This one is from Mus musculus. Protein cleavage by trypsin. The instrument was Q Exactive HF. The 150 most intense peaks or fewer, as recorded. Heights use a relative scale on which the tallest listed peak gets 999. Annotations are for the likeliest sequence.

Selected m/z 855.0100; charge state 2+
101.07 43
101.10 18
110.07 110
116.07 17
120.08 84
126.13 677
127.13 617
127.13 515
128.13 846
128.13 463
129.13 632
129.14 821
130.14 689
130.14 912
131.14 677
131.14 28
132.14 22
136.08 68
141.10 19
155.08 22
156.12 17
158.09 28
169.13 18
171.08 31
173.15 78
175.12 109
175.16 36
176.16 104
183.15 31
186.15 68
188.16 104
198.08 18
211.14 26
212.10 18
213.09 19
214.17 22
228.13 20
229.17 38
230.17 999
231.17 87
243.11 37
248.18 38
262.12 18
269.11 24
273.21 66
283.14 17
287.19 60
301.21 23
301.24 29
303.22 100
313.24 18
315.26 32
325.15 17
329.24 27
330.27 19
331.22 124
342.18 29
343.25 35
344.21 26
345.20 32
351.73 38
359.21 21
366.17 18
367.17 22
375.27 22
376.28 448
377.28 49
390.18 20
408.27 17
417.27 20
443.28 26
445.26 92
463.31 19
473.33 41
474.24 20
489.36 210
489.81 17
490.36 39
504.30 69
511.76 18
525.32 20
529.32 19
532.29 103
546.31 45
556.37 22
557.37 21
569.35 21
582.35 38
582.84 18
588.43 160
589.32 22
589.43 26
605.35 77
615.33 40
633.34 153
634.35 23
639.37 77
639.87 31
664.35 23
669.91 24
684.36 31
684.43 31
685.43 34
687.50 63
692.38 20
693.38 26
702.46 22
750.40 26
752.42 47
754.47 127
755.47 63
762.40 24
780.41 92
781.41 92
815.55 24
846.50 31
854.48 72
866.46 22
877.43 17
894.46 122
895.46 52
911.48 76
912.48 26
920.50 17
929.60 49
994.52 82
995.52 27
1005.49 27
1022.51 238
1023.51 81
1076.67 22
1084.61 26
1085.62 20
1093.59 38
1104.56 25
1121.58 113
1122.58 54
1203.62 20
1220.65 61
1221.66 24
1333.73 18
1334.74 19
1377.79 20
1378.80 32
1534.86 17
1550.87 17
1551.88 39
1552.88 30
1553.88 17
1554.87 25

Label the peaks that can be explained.
y1 +K[TMT6plex] (376.28) | y2 +L (489.36) | y3 +V (588.43) | y4 +V (687.50) | y5 +Q (815.55) | y6 +N (929.60) | y7 +F (1076.67) | y10 +NST (1378.80) | b1 +[TMT6plex]-T (331.22) | b2 +N (445.26) | b3 +S (532.29) | b4 +T (633.34) | b5 +F (780.41) | b6 +N (894.46) | b7 +Q (1022.51) | b8 +V (1121.58) | b9 +V (1220.65) | b10 +L (1333.73) | b4-H2O (615.33) | b5-H2O (762.40) | b6-NH3 (877.43) | b7-NH3 (1005.49) | b8-NH3 (1104.56) | b9-NH3 (1203.62) | a1 (303.22) | a2 (417.27) | a3 (504.30) | a4 (605.35) | a5 (752.42) | a6 (866.46) | a7 (994.52) | a8 (1093.59) | internal QV (228.13) | internal NQ (243.11) | internal FN (262.12) | internal NQV (342.18) | internal FNQ (390.18) | immonium Q (101.07) | immonium F (120.08) | whole tag (230.17) | reporter (126.13) | reporter (127.13) | reporter (127.13) | reporter (128.13) | reporter (128.13) | reporter (129.13) | reporter (129.14) | reporter (130.14) | reporter (130.14) | reporter (131.14) | reporter (131.14) | reporter 13C (132.14) | whole tag 13C (231.17) | y1 13C (377.28) | y2 13C (490.36) | y3 13C (589.43) | b4 13C (634.35) | b5 13C (781.41) | b6 13C (895.46) | a7 13C (995.52) | b7 13C (1023.51) | b8 13C (1122.58) | b9 13C (1221.66) | b10 13C (1334.74)

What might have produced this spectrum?
[TMT6plex]-TNSTFNQVVLK[TMT6plex]
Assignment confidence: 0.99

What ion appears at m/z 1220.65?
m/z 1220.65 is labelled b9, which refers to the first 9 residues (TNSTFNQVV), charge 1+.

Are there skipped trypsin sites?
No site was missed.

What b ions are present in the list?
b1, b2, b3, b4, b5, b6, b7, b8, b9 and b10.